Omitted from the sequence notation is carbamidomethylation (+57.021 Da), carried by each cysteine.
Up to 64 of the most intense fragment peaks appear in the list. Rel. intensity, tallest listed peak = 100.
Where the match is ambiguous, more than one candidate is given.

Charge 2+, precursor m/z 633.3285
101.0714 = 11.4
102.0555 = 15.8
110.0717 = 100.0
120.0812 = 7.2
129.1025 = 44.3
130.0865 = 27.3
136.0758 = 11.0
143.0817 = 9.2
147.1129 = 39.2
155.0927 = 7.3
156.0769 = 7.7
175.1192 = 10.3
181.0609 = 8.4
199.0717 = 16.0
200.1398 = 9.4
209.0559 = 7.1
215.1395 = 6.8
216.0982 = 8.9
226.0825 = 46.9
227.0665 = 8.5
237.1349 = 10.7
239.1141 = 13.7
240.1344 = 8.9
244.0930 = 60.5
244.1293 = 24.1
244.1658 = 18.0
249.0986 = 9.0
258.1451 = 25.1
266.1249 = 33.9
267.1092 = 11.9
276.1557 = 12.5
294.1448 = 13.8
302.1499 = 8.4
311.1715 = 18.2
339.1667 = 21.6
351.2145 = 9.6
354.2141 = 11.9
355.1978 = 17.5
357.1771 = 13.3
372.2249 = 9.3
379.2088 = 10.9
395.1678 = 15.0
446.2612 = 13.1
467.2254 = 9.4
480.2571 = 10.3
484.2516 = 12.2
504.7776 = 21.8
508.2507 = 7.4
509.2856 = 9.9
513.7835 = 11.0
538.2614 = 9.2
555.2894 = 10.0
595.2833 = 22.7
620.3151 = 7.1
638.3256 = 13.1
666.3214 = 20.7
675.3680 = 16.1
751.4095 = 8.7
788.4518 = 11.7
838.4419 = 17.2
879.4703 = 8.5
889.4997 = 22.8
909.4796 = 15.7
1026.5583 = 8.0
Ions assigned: 147.1129 y1, 244.1658 y2, 372.2249 y3, 509.2856 y4, 638.3256 y5, 751.4095 y6, 838.4419 y7, 909.4796 y8, 244.0930 b2, 357.1771 b3, 129.1025 y1-18, 130.0865 y1-17, 354.2141 y3-18, 355.1978 y3-17, 620.3151 y5-18, 226.0825 b2-18, 227.0665 b2-17, 339.1667 b3-18, 102.0555 a1, 216.0982 a2, 239.1141 int(EH-28), 249.0986 int(EH-18), 266.1249 int(HQ), 267.1092 int(EH), 395.1678 int(EHQ), 467.2254 int(SLEH), 508.2507 int(LEHQ), 101.0714 Imm-Q, 110.0717 Imm-H
Assignment: ENLASLEHQPK
ID confidence: almost certain
PTMs: none; Molecular formula: C54H88N16O19; Monoisotopic mass: 1264.6412 Da; From protein: 6-carboxy-5,6,7,8-tetrahydropterin synthase (queD, A0A8S1ID13); Location: 107-117; Taxon: Staphylococcus aureus; Neutral mass: 1264.642 Da

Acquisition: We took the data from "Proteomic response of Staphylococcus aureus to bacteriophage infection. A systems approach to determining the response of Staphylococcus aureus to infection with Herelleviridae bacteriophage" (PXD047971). Organism: Staphylococcus aureus. Recorded for this sample: strain: SA191REV (sequence type 239); material: cells; medium: LB. Digestion of the proteins employed trypsin. Run on Q Exactive HF.